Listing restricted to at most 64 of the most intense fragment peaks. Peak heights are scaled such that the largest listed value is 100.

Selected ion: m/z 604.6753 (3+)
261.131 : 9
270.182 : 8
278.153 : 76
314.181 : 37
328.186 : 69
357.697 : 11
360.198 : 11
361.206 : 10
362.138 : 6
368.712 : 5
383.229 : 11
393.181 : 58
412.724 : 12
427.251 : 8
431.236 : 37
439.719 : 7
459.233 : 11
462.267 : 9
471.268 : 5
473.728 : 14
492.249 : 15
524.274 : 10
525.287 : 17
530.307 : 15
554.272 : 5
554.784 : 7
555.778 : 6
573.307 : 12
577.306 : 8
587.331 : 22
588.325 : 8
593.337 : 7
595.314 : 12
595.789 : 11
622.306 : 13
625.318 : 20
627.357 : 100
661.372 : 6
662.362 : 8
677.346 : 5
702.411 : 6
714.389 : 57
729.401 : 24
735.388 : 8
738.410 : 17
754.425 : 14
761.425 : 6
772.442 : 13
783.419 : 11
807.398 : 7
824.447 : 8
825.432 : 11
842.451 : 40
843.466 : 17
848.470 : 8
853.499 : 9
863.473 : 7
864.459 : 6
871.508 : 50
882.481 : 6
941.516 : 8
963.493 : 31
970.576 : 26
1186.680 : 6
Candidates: {"KVGWLTSVVQSPVAGQR": "99%"}
Molecular formula: C81H134N24O23
Backbone bonds with an ion: 9 of 16
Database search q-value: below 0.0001
Protein: Glycine cleavage system protein T (BHS09_31870, A0AAE6G5Z7)
Species: Myxococcus xanthus
Ions assigned: y6^2 at 314.18 | y7^2 at 357.70 | y3 at 360.20 | y8-18^2 at 412.72 | b8-18^2 at 427.25 | y4 at 431.24 | b4 at 471.27 | y5 at 530.31 | b11^2 at 593.34 | y6 at 627.36 | y13-18^2 at 662.36 | y7 at 714.39 | b7-18 at 754.43 | b7 at 772.44 | y8-18 at 824.45 | y8-17 at 825.43 | y8 at 842.45 | b8-18 at 853.50 | b8 at 871.51 | y9 at 941.52 | b9 at 970.58

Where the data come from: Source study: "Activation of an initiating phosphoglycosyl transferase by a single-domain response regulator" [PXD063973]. Sample source (organism): Myxococcus xanthus DK 1622. Sample conditions: strain: DK1622 background; material: cells. Enzymatic digestion was performed using trypsin. Instrument: Orbitrap Exploris 480, HCD.